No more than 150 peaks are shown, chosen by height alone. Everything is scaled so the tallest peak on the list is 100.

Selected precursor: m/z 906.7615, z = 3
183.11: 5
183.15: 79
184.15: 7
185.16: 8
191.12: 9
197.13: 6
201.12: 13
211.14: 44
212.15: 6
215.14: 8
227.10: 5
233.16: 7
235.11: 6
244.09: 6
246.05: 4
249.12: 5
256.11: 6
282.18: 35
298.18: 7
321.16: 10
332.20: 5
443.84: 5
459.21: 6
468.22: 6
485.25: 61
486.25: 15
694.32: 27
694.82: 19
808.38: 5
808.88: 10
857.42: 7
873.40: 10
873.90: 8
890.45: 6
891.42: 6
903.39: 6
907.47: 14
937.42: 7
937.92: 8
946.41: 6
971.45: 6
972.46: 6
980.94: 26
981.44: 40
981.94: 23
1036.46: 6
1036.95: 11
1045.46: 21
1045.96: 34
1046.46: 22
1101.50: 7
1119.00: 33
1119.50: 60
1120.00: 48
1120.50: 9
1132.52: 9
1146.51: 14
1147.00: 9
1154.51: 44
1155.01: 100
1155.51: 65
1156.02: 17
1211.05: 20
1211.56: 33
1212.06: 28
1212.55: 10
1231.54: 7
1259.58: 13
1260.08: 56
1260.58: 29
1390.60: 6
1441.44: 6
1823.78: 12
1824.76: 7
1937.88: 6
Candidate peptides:
* SLPLAFESEELDRMENSGLDFYR | 0.99
Chemical formula: C119H180N30O41S; Monoisotopic mass: 2717.2643 Da; Precursor error: -0.6 ppm; Bonds covered: 13 of 22; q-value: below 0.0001; Source protein: Thymidylate kinase (tmk, Q8KCU7); Protein positions: 147-169; Measured neutral mass: 2717.263 Da; Residues the ladder does not order: S1-L2, L11-D12, M14-E15, S17-D20, F21-R23
Peaks accounted for: 485.25 y3, 857.42 y7, 971.45 y8, 1231.54 y10, 694.32 y11 2+, 808.38 y13 2+, 937.42 y15 2+, 980.94 y16 2+, 1045.46 y17 2+, 1119.00 y18 2+, 1154.51 y19 2+, 1211.05 y20 2+, 1259.58 y21 2+, 201.12 b2, 298.18 b3, 321.16 y2-NH3, 468.22 y3-NH3, 1036.46 y17-H2O 2+, 1036.95 y17-NH3 2+, 183.11 b2-H2O, 282.18 PLA internal, 332.20 LAF internal, 459.21 SEEL internal, 486.25 y3 13C, 694.82 y11 2+ 13C, 808.88 y13 2+ 13C, 937.92 y15 2+ 13C, 972.46 y8 13C, 981.44 y16 2+ 13C, 981.94 y16 2+ 13C2, 1045.96 y17 2+ 13C, 1046.46 y17 2+ 13C2, 1119.50 y18 2+ 13C, 1120.00 y18 2+ 13C2, 1120.50 y18 2+ 13C3, 1155.01 y19 2+ 13C, 1155.51 y19 2+ 13C2, 1156.02 y19 2+ 13C3, 1211.56 y20 2+ 13C, 1212.06 y20 2+ 13C2, 1212.55 y20 2+ 13C3

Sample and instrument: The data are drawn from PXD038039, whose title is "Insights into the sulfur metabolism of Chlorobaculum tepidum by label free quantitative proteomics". The sample analysed here came from Chlorobaculum tepidum TLS. The sample: material: whole cell lysate; time: 20 hours post incubation. Digestion of the proteins employed trypsin. The technique used to fragment the peptides was HCD.